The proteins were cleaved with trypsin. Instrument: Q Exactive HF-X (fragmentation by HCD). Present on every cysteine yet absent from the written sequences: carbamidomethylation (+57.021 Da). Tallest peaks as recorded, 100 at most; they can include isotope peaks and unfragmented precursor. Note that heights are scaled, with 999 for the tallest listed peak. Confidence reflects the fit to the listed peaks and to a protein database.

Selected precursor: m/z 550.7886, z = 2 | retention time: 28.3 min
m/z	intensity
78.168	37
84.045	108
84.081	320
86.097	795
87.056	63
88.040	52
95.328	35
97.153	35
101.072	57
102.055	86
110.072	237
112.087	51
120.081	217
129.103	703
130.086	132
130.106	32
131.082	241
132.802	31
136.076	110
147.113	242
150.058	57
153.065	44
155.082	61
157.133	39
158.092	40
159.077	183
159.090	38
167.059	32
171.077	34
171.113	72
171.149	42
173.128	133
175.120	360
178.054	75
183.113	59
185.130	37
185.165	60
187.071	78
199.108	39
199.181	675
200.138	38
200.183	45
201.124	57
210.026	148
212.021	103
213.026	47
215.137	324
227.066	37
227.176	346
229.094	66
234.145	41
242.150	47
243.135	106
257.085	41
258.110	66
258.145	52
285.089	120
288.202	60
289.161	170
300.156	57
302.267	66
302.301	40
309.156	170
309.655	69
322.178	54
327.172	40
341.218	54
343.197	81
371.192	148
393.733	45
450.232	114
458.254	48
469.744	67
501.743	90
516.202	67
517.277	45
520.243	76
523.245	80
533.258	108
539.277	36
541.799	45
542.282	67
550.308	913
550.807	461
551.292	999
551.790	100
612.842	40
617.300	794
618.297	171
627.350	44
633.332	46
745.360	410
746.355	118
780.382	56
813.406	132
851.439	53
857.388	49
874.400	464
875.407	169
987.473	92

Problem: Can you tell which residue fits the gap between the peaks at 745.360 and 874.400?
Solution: Between the peaks lies a gap of 129.040, matching glutamate (E), for which the residue mass is 129.043.

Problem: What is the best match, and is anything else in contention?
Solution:
1. ILEGAPSGNSR - 0.99

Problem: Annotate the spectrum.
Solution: 175.120 y(1), 520.243 y(5), 617.300 y(6), 309.156 y(6)^2, 745.360 y(8), 874.400 y(9), 987.473 y(10), 227.176 b(2), 158.092 y(1)-NH3, 857.388 y(9)-NH3, 199.181 a(2), 542.282 p-NH3^2, 258.110 int EGA, 300.156 int LEG, 371.192 int LEGA, 84.045 imm E-H2O, 86.097 imm L/I, 87.056 imm N, 102.055 imm E, 112.087 imm R-NH3, 200.183 a(2) isotope, 309.655 y(6)^2 isotope, 875.407 y(9) isotope